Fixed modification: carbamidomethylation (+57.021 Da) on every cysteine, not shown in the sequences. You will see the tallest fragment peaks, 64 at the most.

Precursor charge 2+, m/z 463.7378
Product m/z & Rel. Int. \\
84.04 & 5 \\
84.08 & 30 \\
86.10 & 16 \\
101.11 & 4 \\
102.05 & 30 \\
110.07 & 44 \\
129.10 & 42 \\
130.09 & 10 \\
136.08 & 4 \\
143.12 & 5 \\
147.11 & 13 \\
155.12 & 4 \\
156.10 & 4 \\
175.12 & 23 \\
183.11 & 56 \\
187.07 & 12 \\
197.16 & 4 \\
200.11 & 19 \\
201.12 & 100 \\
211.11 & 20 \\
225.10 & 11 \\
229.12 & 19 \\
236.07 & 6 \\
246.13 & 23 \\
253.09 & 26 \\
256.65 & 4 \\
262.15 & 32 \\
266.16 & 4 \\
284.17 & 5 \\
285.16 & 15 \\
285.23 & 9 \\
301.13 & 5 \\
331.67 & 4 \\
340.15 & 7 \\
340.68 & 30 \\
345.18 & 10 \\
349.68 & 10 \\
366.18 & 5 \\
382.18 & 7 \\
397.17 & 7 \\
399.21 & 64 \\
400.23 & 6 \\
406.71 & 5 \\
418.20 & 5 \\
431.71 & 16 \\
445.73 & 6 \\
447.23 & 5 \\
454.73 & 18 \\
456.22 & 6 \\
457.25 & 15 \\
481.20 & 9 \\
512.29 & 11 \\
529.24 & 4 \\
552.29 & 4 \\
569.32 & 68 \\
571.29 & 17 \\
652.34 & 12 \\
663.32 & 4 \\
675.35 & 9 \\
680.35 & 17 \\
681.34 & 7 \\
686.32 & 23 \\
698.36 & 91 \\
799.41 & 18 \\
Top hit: EVEGIHSR 0.99
Formula: C38H63N13O14 | Matched intensity: 59% | Backbone bonds with an ion: 6 of 7 | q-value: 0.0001 | Species: Prevotella intermedia | Measured neutral mass: 925.461 Da | Stretches of unproven order: E1-V2
Interpreted peaks: 175.12 -> y1; 262.15 -> y2; 399.21 -> y3; 512.29 -> y4; 256.65 -> y4(2+); 569.32 -> y5; 285.16 -> y5(2+); 698.36 -> y6; 349.68 -> y6(2+); 229.12 -> b2; 382.18 -> y3-17; 552.29 -> y5-17; 680.35 -> y6-18; 340.68 -> y6-18(2+); 211.11 -> b2-18; 340.15 -> b3-18; 397.17 -> b4-18; 102.05 -> a1; 201.12 -> a2; 454.73 -> precursor-18(2+); 187.07 -> int(EG); 225.10 -> int(HS); 84.04 -> E-18 immonium; 86.10 -> L/I immonium; 110.07 -> H immonium
Likely interfering peptide: DHLDYHK [z=2] - 147.11 -> y1; 253.09 -> b2; 284.17 -> y2; 366.18 -> b3; 447.23 -> y3; 481.20 -> b4; 675.35 -> y5

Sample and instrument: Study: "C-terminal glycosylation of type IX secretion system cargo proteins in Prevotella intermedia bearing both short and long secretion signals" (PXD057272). Source organism: Prevotella intermedia ATCC 25611 = DSM 20706. Experimental condition: strain: ATCC 25611; medium: brain-heart infusion and tryptic soy broth with hemin, vitamin K and cysteine; time: 24 h growth. The protein sample was treated with trypsin for digestion. Measured on Orbitrap Fusion Lumos.